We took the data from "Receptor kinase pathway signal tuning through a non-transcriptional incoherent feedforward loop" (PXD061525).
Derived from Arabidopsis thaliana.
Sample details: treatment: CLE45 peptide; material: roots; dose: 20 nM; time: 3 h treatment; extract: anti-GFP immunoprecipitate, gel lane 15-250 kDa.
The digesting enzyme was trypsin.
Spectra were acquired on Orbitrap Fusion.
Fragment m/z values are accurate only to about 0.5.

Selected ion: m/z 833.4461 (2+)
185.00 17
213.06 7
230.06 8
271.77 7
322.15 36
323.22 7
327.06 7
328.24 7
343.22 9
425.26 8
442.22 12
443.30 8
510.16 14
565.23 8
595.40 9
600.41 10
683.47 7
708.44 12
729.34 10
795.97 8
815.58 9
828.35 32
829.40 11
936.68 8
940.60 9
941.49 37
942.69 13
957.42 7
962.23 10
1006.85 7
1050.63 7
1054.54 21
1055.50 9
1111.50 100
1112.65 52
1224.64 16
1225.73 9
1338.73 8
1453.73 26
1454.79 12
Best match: LVDNLGLIVEYDFR (0.99)
Modified residues: none | Elemental formula: C77H120N18O23 | Precursor mass error: +0.2 ppm | Explained intensity: 75% | Backbone bonds with an ion: 10 of 13 | Order taken from the database: L1-V2, Y11-D12, F13-R14
Ions assigned: 322.15 (y2), 600.41 (y4), 729.34 (y5), 828.35 (y6), 941.49 (y7), 1054.54 (y8), 1111.50 (y9), 1224.64 (y10), 1338.73 (y11), 1453.73 (y12), 213.06 (b2), 328.24 (b3), 442.22 (b4), 425.26 (b4-NH3), 595.40 (b6-NH3), 708.44 (b7-NH3), 185.00 (a2), 829.40 (y6 13C), 1055.50 (y8 13C), 1112.65 (y9 13C), 1225.73 (y10 13C), 1454.79 (y12 13C)